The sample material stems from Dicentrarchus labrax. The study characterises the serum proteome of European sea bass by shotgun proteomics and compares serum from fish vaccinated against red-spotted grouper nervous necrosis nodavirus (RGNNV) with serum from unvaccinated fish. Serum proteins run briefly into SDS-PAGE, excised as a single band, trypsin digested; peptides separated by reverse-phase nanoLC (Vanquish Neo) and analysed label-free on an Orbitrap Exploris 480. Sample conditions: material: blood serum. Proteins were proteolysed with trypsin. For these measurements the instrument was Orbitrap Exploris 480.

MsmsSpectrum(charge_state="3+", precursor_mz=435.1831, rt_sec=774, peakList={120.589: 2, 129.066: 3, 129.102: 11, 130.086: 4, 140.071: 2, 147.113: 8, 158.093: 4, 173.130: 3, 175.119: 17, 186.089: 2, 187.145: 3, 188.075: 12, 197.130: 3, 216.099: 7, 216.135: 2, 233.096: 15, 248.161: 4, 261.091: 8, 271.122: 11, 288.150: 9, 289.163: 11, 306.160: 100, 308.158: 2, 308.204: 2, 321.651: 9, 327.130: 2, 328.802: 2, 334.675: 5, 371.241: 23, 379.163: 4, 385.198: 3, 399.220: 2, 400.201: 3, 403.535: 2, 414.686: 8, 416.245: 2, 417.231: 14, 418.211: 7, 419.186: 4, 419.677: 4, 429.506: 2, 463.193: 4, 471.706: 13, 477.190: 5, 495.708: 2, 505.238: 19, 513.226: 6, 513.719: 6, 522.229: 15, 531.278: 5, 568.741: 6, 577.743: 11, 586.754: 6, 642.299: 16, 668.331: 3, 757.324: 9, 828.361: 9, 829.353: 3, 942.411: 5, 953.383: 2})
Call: METNADHSENR (confidence 0.99)
Precursor error: +1.2 ppm; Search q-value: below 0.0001; Observed mass: 1302.527 Da; Order not shown by the fragments: none
Labelled peaks: 175.119 (y1), 289.163 (y2), 418.211 (y3), 505.238 (y4), 642.299 (y5), 321.651 (y5^2+), 757.324 (y6), 379.163 (y6^2+), 828.361 (y7), 414.686 (y7^2+), 942.411 (y8), 471.706 (y8^2+), 522.229 (y9^2+), 586.754 (y10^2+), 261.091 (b2), 158.093 (y1-17), 400.201 (y3-18), 463.193 (y8-17^2+), 513.226 (y9-18^2+), 513.719 (y9-17^2+), 577.743 (y10-18^2+), 233.096 (a2), 429.506 (prec-17^3+), 186.089 (internal NA), 216.099 (internal TN)